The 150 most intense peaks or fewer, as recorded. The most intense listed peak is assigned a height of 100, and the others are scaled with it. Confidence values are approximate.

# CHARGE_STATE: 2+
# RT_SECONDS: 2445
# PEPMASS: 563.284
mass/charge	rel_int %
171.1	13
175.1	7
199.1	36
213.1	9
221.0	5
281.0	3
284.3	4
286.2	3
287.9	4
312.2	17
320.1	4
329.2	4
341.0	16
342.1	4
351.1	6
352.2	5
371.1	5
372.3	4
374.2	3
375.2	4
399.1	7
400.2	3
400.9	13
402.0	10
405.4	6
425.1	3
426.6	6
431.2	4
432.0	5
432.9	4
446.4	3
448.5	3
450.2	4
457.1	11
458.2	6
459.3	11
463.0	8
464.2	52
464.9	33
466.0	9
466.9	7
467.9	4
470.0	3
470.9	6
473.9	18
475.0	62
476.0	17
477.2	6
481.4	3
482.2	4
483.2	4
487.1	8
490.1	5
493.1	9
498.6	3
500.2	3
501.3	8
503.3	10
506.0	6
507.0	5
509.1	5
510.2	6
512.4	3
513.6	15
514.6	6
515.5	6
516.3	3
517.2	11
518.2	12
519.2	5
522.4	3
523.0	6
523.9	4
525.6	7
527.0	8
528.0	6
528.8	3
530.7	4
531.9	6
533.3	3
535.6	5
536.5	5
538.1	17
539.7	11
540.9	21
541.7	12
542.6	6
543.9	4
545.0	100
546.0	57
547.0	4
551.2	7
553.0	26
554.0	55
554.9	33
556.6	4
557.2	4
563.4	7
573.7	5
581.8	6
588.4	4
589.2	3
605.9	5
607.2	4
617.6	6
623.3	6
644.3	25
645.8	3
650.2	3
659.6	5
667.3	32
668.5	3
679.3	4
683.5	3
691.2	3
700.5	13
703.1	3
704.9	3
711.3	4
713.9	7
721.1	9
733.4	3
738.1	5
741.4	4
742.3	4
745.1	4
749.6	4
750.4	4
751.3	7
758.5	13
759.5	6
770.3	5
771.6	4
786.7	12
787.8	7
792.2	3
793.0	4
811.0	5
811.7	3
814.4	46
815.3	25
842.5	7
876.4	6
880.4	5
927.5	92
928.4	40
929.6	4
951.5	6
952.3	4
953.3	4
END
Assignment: VVLFEM(diox)EAR [good, 90%]
Modifications: dioxidation on M6
Elemental formula: C49H80N12O16S
Share of listed intensity explained: 31%
Cleavages seen: 7 of 8
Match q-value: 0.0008
Organism: Homo sapiens
Neutral mass: 1124.553 Da
Order not fixed by the main ion series: none
Interpreted peaks: 171.1 = a2+, 175.1 = y1+, 199.1 = b2+, 312.2 = b3+, 375.2 = y3+, 459.3 = b4+, 464.2 = y7++, 538.1 = y4+, 554.0 = precursor-H2O++, 588.4 = b5+, 667.3 = y5+, 733.4 = b6-H2O+, 751.3 = b6+, 814.4 = y6+, 815.3 = y6+ iso1, 880.4 = b7+, 927.5 = y7+, 928.4 = y7+ iso1, 951.5 = b8+, 952.3 = b8+ iso1

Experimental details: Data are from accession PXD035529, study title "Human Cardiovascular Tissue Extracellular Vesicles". Recorded for this sample: organism: Homo sapiens; material: carotid artery tissue extracellular vesicles. Proteins were cut into peptides with trypsin. The mass spectrometer used was Orbitrap Fusion Lumos, with CID as the fragmentation method. The fragment scans are low resolution (about ±0.5 m/z).